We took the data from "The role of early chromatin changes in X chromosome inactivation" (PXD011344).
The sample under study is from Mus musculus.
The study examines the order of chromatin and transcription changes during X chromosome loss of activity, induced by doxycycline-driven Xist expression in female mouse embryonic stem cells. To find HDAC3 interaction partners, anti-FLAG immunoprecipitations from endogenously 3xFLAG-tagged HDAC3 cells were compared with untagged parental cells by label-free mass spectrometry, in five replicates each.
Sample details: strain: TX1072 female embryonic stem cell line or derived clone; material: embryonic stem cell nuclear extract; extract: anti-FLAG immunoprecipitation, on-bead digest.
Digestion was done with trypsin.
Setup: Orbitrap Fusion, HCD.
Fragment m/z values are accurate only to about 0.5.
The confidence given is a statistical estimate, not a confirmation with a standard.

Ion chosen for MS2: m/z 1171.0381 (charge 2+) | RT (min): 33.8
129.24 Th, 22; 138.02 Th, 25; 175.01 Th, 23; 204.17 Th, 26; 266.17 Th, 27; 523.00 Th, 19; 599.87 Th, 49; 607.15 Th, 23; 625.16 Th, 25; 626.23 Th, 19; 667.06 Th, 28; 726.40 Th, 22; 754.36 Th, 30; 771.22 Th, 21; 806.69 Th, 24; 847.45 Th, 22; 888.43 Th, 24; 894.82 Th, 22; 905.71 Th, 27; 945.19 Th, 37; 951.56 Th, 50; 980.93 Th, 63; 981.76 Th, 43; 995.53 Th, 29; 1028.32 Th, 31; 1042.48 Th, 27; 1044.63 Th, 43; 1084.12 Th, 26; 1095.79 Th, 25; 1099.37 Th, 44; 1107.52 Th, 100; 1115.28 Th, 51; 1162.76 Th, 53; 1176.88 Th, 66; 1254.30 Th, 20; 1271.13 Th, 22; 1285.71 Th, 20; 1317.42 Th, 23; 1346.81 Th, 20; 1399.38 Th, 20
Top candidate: KHEDDEPVFEQVENTANPSR
Estimated confidence: 90%
Also possible: n/a
Molecular formula: C98H149N29O38 | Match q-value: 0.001 | Neutral mass: 2340.062 Da
Assignments: y1 175.01 | y8 888.43 | b2 266.17 | b5 625.16 | b6 754.36 | b19++ 1084.12 | b5-H2O 607.15 | a6 726.40